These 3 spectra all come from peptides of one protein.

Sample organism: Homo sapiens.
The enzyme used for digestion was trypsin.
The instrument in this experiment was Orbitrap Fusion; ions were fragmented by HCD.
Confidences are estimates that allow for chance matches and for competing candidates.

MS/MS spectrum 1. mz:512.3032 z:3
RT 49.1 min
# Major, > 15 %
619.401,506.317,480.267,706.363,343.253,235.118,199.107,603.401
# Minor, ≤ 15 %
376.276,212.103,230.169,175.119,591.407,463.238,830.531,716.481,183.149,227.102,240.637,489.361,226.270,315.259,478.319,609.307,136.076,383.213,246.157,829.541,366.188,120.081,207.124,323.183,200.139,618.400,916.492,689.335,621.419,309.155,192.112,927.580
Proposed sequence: (+229.16)-IYIPLPEPHAR
Assignment confidence: secure
Alternative assignments: none
Peak annotations: 136.076 [imm Y], 175.119 [y1], 192.112 [y3^2], 199.107 [int. PE-CO], 207.124 [int. PH-CO], 227.102 [int. PE], 230.169 [cleaved tag], 235.118 [int. PH], 240.637 [y4^2], 246.157 [y2], 315.259 [a1], 343.253 [b1], 366.188 [y3-NH3], 383.213 [y3], 463.238 [y4-NH3], 478.319 [a2], 480.267 [y4], 506.317 [b2], 591.407 [a3], 609.307 [y5], 619.401 [b3], 689.335 [y6-NH3], 706.363 [y6], 829.541 [b5], 916.492 [y8]

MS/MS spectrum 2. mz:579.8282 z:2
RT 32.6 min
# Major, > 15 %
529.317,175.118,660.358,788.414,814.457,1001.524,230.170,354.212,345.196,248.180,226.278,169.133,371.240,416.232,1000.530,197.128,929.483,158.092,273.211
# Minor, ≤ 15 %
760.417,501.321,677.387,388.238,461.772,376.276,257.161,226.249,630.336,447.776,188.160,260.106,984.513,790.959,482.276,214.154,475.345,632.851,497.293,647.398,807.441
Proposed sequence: (+229.16)-DALMQPVR
Assignment confidence: secure
Alternative assignments: none
Peak annotations: 158.092 [y1-NH3], 169.133 [int. PV-CO], 175.118 [y1], 197.128 [int. PV], 230.170 [cleaved tag], 257.161 [y2-NH3], 260.106 [int. MQ], 345.196 [b1], 354.212 [y3-NH3], 371.240 [y3], 388.238 [a2], 416.232 [b2], 482.276 [y4-NH3], 501.321 [a3], 529.317 [b3], 630.336 [y5], 660.358 [b4], 760.417 [a5], 788.414 [b5], 814.457 [y7]

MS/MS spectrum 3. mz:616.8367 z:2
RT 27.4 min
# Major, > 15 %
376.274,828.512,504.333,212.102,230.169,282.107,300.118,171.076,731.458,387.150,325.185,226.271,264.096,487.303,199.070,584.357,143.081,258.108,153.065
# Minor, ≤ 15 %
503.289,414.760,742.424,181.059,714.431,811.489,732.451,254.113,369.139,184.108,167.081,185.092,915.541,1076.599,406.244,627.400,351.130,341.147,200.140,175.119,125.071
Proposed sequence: (+42.01)-SSTSPNLQK(+229.16)
Assignment confidence: secure
Alternative assignments: none
Peak annotations: 167.081 [int. SP-H2O], 184.108 [int. PN-CO], 185.092 [int. SP], 199.070 [b2-H2O], 212.102 [int. PN], 230.169 [cleaved tag], 300.118 [b3-H2O], 325.185 [int. PNL], 376.274 [y1], 387.150 [b4-H2O], 406.244 [y5-NH3^2], 414.760 [y5^2], 487.303 [y2-NH3], 504.333 [y2], 714.431 [y4-NH3], 731.458 [y4], 811.489 [y5-NH3], 828.512 [y5], 915.541 [y6]

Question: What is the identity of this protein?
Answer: Vacuolar protein sorting-associated protein 4B (VPS4B, O75351).

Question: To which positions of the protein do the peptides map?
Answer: SSTSPNLQK (2-10), IYIPLPEPHAR (296-306), DALMQPVR (347-354).

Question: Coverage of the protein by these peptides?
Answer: 6% of the protein: 28 of 444 residues.